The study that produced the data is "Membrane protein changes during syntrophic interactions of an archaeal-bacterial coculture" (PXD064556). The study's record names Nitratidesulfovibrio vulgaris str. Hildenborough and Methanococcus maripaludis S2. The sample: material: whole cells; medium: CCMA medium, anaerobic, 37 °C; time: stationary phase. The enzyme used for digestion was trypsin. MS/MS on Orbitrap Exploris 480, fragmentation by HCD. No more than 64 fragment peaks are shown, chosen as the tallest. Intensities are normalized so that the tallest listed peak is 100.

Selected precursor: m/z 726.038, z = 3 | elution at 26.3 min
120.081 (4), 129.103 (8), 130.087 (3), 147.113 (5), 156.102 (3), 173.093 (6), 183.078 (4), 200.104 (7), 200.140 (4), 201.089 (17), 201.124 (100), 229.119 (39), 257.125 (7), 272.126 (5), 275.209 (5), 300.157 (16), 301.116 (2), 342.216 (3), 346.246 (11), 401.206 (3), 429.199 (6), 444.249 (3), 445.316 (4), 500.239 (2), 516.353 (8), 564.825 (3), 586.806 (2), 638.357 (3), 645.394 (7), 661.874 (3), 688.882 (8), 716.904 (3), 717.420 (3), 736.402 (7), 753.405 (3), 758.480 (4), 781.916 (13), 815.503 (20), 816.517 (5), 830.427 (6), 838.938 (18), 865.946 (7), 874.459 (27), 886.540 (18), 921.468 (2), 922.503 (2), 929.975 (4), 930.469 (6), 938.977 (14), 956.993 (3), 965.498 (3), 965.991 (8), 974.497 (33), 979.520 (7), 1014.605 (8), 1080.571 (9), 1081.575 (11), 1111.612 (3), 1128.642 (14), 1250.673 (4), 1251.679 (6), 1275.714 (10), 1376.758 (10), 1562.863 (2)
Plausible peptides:
  DIAEANGETFNQAGLEAVAKK (very high, 99%)
Modifications: none; Elemental formula: C93H150N26O34; Monoisotopic mass: 2175.0808 Da; Backbone bonds with an ion: 19 of 20; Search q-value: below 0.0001; Protein: Phosphonate ABC transporter, periplasmic phosphonate-binding protein, putative (DVU_1937, Q72AQ5); Position in protein: 307-327; Stretches of unproven order: D1-I2
Ion assignments: {"201.124": "a2", "229.119": "b2", "974.497": "y19 2+", "874.459": "y17 2+", "815.503": "y8", "838.938": "y16 2+", "886.540": "y9", "201.089": "int AE", "300.157": "b3", "1128.642": "y11", "938.977": "y18 2+", "781.916": "y15 2+", "346.246": "y3", "1376.758": "y13", "1275.714": "y12", "688.882": "y13 2+", "1014.605": "y10", "965.991": "y19-NH3 2+", "516.353": "y5", "129.103": "y1-H2O", "257.125": "int QAG", "645.394": "y6", "200.104": "int QA", "865.946": "y17-NH3 2+", "930.469": "y18-NH3 2+", "173.093": "int AE-CO", "429.199": "b4", "830.427": "y16-NH3 2+", "147.113": "y1", "272.126": "int AEA", "275.209": "y2", "929.975": "y18-H2O 2+", "200.140": "int AK", "445.316": "y4", "183.078": "int AE-H2O", "120.081": "F immonium", "758.480": "y7", "564.825": "y11 2+", "638.357": "y12 2+", "753.405": "y14 2+", "1111.612": "y11-NH3", "130.087": "y1-NH3", "401.206": "a4", "965.498": "y19-H2O 2+", "500.239": "b5", "301.116": "int NGE"}